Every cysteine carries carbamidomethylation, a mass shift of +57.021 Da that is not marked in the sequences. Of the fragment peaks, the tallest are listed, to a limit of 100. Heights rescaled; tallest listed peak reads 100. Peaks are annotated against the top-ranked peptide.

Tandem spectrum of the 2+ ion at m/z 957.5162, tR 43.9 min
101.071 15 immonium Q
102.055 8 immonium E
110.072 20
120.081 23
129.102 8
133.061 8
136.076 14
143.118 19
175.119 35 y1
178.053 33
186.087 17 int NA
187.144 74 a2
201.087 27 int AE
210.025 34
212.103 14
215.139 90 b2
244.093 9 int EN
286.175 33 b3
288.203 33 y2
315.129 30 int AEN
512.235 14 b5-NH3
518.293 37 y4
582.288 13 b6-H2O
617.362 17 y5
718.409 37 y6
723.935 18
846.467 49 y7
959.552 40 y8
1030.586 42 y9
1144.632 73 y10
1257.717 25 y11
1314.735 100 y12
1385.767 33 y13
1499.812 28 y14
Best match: TLAENAGLNAIQTVTELR
Confidence: 99%
Calculated monoisotopic mass: 1913.0218 Da | Precursor mass error: -2.1 ppm | Intensity explained: 82% | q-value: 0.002 | Specificity: one end was not made by the enzyme

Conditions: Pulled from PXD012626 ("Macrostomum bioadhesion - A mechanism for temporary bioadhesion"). The sample is from Macrostomum lignano. Sample details: strain: DV1; material: adhesive footprints. For digestion, trypsin was used. Instrument and fragmentation method: Q Exactive, HCD.